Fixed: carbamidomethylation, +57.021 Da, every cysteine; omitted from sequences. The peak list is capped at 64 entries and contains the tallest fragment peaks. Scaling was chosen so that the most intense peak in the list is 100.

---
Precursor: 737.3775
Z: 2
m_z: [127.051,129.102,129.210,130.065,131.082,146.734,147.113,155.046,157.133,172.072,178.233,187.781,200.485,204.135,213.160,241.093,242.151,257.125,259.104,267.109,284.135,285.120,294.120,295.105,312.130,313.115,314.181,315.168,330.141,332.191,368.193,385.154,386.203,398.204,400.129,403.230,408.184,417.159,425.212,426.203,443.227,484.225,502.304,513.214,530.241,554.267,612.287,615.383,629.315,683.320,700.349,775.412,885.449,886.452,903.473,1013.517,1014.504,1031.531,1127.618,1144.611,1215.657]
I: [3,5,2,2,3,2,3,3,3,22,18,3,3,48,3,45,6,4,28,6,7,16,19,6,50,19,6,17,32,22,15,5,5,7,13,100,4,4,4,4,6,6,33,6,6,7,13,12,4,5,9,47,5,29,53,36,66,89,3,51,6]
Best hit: GNSAIQQCLVAQGK
Match probability: 99%
Monoisotopic mass: 1472.7406 Da; Precursor error: -0.1 ppm; Intensity explained: 79%; Bond coverage: 12 of 13; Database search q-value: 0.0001; Source protein: Nuclear pore protein (LOC113493212, A0A7E5VEY7); Residues: 247-260; Measured neutral mass: 1472.740 Da
Peak identities: 129.10: y1-H2O; 147.11: y1; 155.05: b2-NH3; 172.07: b2; 204.14: y2; 213.16: internal LV; 241.09: b3-H2O; 242.15: internal IQ; 257.13: internal QQ; 259.10: b3; 312.13: b4-H2O; 313.12: b4-NH3; 314.18: y3-H2O; 315.17: y3-NH3; 330.14: b4; 332.19: y3; 386.20: y4-NH3; 403.23: y4; 417.16: internal QQC; 425.21: b5-H2O; 426.20: b5-NH3; 443.23: b5; 502.30: y5; 530.24: internal IQQC; 615.38: y6; 700.35: y13-NH3²⁺; 775.41: y7; 886.45: y8-NH3; 903.47: y8; 1014.50: y9-NH3; 1031.53: y9; 1144.61: y10; 1215.66: y11

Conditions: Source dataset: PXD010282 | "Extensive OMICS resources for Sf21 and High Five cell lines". The study's record names Spodoptera frugiperda and Trichoplusia ni. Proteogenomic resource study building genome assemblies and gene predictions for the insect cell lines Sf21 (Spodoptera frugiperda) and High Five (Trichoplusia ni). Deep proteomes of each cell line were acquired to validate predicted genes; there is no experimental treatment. Conditions of this sample: strain: High Five; material: cells; extract: tryptic peptides, high pH reversed-phase prefractionated; method: MaxQuant Andromeda peak list, HCD FTMS. The digesting enzyme was trypsin. Fragment peaks have been charge-reduced to 1+ wherever their charge could be determined.